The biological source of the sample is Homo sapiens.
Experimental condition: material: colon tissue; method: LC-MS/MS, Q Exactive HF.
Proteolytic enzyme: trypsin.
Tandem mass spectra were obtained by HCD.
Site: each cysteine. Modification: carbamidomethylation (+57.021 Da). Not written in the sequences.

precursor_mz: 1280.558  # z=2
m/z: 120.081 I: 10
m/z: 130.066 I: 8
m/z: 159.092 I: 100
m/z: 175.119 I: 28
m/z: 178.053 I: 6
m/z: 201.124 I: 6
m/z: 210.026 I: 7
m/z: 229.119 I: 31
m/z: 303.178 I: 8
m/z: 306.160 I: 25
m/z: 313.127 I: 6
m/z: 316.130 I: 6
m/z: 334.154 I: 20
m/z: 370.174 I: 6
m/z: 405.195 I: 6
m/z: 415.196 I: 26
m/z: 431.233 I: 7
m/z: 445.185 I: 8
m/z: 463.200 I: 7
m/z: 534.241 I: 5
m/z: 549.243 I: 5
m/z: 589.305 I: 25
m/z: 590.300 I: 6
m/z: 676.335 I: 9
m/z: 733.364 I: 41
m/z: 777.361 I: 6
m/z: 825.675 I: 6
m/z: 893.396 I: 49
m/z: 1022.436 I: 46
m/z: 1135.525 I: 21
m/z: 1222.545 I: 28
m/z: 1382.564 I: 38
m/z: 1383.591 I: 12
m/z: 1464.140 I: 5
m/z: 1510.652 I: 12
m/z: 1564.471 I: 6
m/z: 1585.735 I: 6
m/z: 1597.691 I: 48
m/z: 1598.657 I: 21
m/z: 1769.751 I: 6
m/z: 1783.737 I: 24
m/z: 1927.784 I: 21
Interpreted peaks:
175.12  y1
303.18  y2
431.23  y3
589.31  y5
676.34  y6
733.36  y7
893.40  y8
1022.44  y9
1135.53  y10
1222.55  y11
1382.56  y12
1510.65  y13
1597.69  y14
1783.74  y15
1927.78  y17
229.12  b2
415.20  b3
777.36  b7
201.12  a2
306.16  int WF-28
316.13  int EW
334.15  int WF
405.20  int WFA
445.19  int EWF-18
463.20  int EWF
120.08  imm. F
159.09  imm. W
Shortlist: {"VEWFAGSWSQCSIECGSGTQQR": "99%"}
PTMs: only the fixed ones; Calculated mass: 2559.0907 Da; Explained intensity: 86%; Bonds covered: 17 of 21; Source protein: Thrombospondin type-1 domain-containing protein 4 (THSD4, Q6ZMP0); Position in protein: 854-875; Measured neutral mass: 2559.101 Da; Residues whose order the peaks leave open: V1-E2, F4-A5, G6-S7, G18-T19